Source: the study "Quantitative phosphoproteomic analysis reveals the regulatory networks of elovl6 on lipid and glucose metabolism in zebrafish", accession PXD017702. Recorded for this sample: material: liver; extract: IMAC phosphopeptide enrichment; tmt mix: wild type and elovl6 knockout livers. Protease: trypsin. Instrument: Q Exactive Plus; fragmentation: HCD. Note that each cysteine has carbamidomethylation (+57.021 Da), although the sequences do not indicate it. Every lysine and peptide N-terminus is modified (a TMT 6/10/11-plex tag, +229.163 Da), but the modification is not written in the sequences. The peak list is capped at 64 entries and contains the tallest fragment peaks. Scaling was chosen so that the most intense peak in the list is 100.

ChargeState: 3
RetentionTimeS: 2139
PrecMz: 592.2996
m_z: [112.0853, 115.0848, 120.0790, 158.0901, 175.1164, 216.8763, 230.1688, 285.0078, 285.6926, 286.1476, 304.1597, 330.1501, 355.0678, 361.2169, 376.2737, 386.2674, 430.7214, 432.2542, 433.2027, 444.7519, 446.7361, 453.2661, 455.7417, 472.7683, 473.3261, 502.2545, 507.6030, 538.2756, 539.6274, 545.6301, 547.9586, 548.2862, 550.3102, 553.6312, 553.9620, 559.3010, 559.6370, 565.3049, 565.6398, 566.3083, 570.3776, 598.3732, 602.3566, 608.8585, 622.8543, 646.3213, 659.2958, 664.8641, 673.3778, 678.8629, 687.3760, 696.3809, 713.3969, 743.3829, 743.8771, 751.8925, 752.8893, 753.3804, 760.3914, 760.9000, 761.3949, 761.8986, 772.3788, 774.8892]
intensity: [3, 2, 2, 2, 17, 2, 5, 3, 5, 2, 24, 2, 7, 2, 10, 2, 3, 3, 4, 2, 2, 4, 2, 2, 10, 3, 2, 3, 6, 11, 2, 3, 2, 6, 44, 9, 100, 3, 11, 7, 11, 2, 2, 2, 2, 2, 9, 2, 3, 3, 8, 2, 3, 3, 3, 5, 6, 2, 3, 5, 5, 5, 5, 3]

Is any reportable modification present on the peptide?
Yes, it carries phosphorylation on S3.

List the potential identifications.
RFS[Phospho]FRIPEEER (99%)

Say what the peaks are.
175.1164 → y1
304.1597 → y2
433.2027 → y3
659.2958 → y5
330.1501 → y5^2
772.3788 → y6
538.2756 → y8^2
386.2674 → b1
502.2545 → b5^2
158.0901 → y1-NH3
286.1476 → y2-H2O
455.7417 → y7-H2O^2
646.3213 → y10-H3PO4^2
602.3566 → b3-H3PO4
453.2661 → b5-H3PO4^2
622.8543 → b8-H3PO4^2
687.3760 → b9-H3PO4^2
751.8925 → b10-H3PO4^2
559.6370 → parent-H3PO4^3
112.0853 → R-NH3 immonium
120.0790 → F immonium
230.1688 → intact tag

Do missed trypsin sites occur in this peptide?
Missed cleavage count: 2; located after R1 and R5.